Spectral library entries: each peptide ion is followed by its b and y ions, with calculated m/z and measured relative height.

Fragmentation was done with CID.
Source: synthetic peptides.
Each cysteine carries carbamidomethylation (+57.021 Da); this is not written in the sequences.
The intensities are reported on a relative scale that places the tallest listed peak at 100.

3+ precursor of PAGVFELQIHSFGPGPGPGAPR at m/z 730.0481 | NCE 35
[
226.119|4% [b3],
249.145|1% [y5++],
272.172|3% [y2],
325.187|9% [b4],
326.182|3% [y7++],
343.209|1% [y3],
354.693|1% [y8++],
400.230|1% [y4],
403.219|7% [y9++],
431.730|3% [y10++],
472.255|4% [b5],
497.283|5% [y5],
505.264|1% [y11++],
546.795|7% [b10++],
548.780|2% [y12++],
554.305|2% [y6],
590.311|8% [b11++],
601.298|5% [b6],
617.310|11% [y13++],
651.357|10% [y7],
663.846|6% [b12++],
673.852|5% [y14++],
692.356|7% [b13++],
708.379|12% [y8],
714.382|7% [b7],
737.881|1% [y15++],
740.883|1% [b14++],
769.394|4% [b15++],
794.423|20% [y16++],
805.432|17% [y9],
842.441|5% [b8],
846.431|2% [b17++],
858.944|19% [y17++],
862.453|22% [y10],
923.468|13% [b19++],
932.479|100% [y18++],
955.525|7% [b9],
958.986|6% [b20++],
982.013|9% [y19++],
1007.513|2% [b21++],
1009.521|9% [y11],
1010.524|71% [y20++],
1046.042|21% [y21++],
1092.584|2% [b10],
1096.553|10% [y12],
1179.616|1% [b11],
1233.612|5% [y13],
1326.684|2% [b12],
1346.696|1% [y14],
1383.706|3% [b13],
1474.755|1% [y15],
1537.780|1% [b15],
1691.854|1% [b17],
1845.928|1% [b19],
1916.965|1% [b20]
]

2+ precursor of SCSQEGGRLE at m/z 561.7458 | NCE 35
[
248.070|33% [b2],
261.145|15% [y2],
266.148|1% [y5++],
335.102|8% [b3],
394.698|2% [y7++],
417.246|14% [y3],
431.677|21% [b8++],
438.215|7% [y8++],
463.161|11% [b4],
474.267|49% [y4],
488.219|47% [b9++],
518.230|15% [y9++],
531.289|93% [y5],
592.203|30% [b5],
649.225|7% [b6],
660.331|59% [y6],
706.246|4% [b7],
788.390|24% [y7],
862.347|33% [b8],
875.422|100% [y8],
975.431|13% [b9],
1035.452|1% [y9]
]

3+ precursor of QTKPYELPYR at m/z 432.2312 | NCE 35
[
175.119|41% [y1],
218.121|100% [y3++],
228.134|1% [b4++],
230.114|4% [b2],
274.663|39% [y4++],
338.182|20% [y2],
339.184|5% [y5++],
358.208|3% [b3],
374.187|30% [b6++],
420.716|91% [y6++],
435.235|37% [y3],
455.261|2% [b4],
469.243|2% [y7++],
479.256|2% [b8++],
533.290|17% [y8++],
548.319|82% [y4],
560.787|3% [b9++],
583.814|7% [y9++],
618.325|7% [b5],
677.362|5% [y5],
747.367|20% [b6],
840.425|1% [y6],
860.451|7% [b7],
937.478|2% [y7]
]

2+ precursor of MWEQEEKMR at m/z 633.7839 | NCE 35
[
306.159|14% [y2],
318.127|32% [b2],
434.254|34% [y3],
447.170|14% [b3],
475.224|19% [y7++],
481.208|1% [b7++],
563.297|36% [y4],
568.264|73% [y8++],
575.228|5% [b4],
692.340|34% [y5],
704.271|11% [b5],
820.398|57% [y6],
833.313|11% [b6],
949.441|100% [y7],
961.408|3% [b7],
1092.449|10% [b8],
1135.520|11% [y8]
]

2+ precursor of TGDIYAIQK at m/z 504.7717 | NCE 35
[
147.113|1% [y1],
159.076|6% [b2],
230.150|1% [y4++],
274.103|46% [b3],
275.171|10% [y2],
311.682|1% [y5++],
368.224|1% [y6++],
387.187|26% [b4],
388.255|12% [y3],
425.737|3% [y7++],
454.248|1% [y8++],
459.293|30% [y4],
550.251|12% [b5],
622.356|100% [y5],
734.372|9% [b7],
735.440|35% [y6],
850.467|33% [y7],
862.430|9% [b8],
907.488|6% [y8]
]

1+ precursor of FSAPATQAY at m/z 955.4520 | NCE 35
[
306.145|1% [b3],
381.177|2% [y3],
403.198|1% [b4],
474.235|1% [b5],
482.225|4% [y4],
553.262|1% [y5],
575.282|4% [b6],
650.314|100% [y6],
703.341|19% [b7],
721.352|25% [y7],
774.378|28% [b8],
808.384|1% [y8]
]

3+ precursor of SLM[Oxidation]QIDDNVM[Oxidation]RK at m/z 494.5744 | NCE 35
[
147.113|1% [y1],
152.111|1% [y2++],
201.123|4% [b2],
225.628|1% [y3++],
275.163|1% [y4++],
303.214|1% [y2],
332.184|3% [y5++],
348.159|1% [b3],
389.697|4% [y6++],
447.211|5% [y7++],
450.249|1% [y3],
476.217|2% [b4],
503.753|5% [y8++],
549.318|1% [y4],
567.782|12% [y9++],
589.301|1% [b5],
641.300|100% [y10++],
663.361|1% [y5],
668.305|1% [b11++],
697.842|1% [y11++],
704.328|1% [b6],
778.388|1% [y6],
819.355|1% [b7],
893.415|1% [y7],
933.398|1% [b8],
1006.499|1% [y8],
1032.467|1% [b9],
1179.502|1% [b10]
]

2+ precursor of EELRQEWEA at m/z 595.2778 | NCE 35
[
219.098|6% [y2],
259.092|3% [b2],
372.177|1% [b3],
393.193|1% [b6++],
405.177|10% [y3],
466.235|1% [y7++],
486.233|9% [b7++],
528.278|9% [b4],
530.757|1% [y8++],
534.219|3% [y4],
550.754|100% [b8++],
656.336|3% [b5],
662.278|3% [y5],
785.379|14% [b6],
818.379|5% [y6],
931.463|4% [y7],
971.458|24% [b7],
1060.506|1% [y8],
1100.501|1% [b8]
]